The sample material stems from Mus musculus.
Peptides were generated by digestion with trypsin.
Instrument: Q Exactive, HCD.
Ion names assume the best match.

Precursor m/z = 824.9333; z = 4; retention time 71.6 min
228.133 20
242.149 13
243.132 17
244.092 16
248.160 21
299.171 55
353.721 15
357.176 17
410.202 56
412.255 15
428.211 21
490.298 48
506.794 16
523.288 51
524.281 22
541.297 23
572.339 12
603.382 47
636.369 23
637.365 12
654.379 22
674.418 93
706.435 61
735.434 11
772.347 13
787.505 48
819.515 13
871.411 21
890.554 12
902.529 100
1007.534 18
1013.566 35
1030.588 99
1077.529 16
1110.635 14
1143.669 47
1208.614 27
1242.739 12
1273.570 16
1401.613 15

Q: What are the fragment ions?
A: y2 248.160; y3 490.298; y4 603.382; y5 674.418; y6 787.505; y7 902.529; y8 1030.588; y9 1143.669; y9^2+ 572.339; y10 1242.739; y17^2+ 1007.534; y21^2+ 1208.614; b2 243.132; b4 428.211; b5 541.297; b6 654.379; b20^2+ 1077.529; y8-NH3 1013.566; y8-H2O^2+ 506.794; b4-H2O 410.202; b5-H2O 523.288; b6-H2O 636.369; b7-H2O 735.434; int. VQ 228.133; int. QL 242.149; int. QD 244.092; int. IGQ 299.171; int. IQD 357.176; int. IGQL 412.255

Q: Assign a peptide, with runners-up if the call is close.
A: EIGQLIVQSAEDPEKSDSQVIQDIALK(+114.04)TK, 99%